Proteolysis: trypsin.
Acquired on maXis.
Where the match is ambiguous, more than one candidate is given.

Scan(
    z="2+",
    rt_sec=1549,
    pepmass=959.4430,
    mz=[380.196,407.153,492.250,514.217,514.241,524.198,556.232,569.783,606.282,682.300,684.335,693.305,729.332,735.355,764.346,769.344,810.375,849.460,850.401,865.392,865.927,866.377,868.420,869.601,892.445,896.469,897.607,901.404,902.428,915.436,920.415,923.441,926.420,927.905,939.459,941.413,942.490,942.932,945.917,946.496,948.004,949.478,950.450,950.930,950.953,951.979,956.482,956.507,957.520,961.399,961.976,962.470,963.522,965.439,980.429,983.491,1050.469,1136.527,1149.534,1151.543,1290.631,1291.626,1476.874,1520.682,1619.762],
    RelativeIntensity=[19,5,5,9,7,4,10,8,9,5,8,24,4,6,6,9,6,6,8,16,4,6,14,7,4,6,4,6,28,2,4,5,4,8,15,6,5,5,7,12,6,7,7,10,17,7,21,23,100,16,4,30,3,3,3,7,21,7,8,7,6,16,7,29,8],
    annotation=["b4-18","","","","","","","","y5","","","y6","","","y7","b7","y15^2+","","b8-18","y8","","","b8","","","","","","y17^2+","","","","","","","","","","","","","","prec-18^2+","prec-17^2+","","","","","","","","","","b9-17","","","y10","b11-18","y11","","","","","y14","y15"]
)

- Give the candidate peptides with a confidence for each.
  NPSVDQQVNATASEESNK
Conf.: 99%

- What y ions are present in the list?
  y5, y6, y7, y8, y10, y11, y14, y15 and y17.

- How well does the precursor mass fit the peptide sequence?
  The theoretical m/z is 959.4429, which gives an error of +0.1 ppm.